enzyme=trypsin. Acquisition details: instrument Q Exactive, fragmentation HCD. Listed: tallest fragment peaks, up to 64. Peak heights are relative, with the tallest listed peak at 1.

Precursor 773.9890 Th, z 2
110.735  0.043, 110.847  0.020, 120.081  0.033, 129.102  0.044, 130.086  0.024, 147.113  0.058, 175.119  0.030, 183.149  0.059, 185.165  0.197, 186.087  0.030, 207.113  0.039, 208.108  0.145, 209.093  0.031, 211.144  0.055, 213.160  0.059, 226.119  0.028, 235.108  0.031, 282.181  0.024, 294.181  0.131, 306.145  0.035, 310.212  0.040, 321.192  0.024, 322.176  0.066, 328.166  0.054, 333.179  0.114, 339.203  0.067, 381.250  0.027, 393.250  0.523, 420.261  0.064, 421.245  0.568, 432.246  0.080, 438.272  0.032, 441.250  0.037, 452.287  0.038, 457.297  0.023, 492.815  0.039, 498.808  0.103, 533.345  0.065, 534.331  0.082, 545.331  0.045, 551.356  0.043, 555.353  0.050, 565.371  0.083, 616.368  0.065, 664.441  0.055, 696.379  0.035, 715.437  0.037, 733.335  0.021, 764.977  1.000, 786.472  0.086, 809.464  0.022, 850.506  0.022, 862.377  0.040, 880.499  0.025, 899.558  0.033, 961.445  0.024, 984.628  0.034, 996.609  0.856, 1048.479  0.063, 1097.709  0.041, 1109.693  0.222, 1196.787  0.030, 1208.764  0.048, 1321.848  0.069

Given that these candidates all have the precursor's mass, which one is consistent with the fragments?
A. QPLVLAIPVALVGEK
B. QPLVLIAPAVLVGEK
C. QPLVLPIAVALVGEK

Chosen: C (QPLVLPIAVALVGEK).

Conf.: fairly confident
Interpreted peaks:
129.102 → y1-H2O
130.086 → y1-NH3
147.113 → y1
183.149 → int PL-CO
185.165 → int LV-CO
208.108 → b2-H2O
209.093 → b2-NH3
211.144 → int PL
213.160 → int LV
226.119 → b2
282.181 → int PIA
310.212 → int PLV
321.192 → b3-H2O
322.176 → b3-NH3
333.179 → y3
339.203 → b3
381.250 → int PIAV
420.261 → b4-H2O
421.245 → b4-NH3
432.246 → y4
438.272 → b4
452.287 → int PIAVA
498.808 → y10++
533.345 → b5-H2O
534.331 → b5-NH3
545.331 → y5
551.356 → b5
555.353 → y11++
565.371 → int PIAVAL
616.368 → y6
715.437 → y7
764.977 → precursor-H2O++
786.472 → y8
899.558 → y9
984.628 → b10-H2O
996.609 → y10
1097.709 → b11-H2O
1109.693 → y11
1196.787 → b12-H2O
1208.764 → y12
1321.848 → y13
Apparently also in the isolation window: SFALTALAEAEGISVEDDAVDAK (3+), giving b2 235.108, b3 306.145, y7 733.335, y8 862.377, y9 961.445, y10 1048.479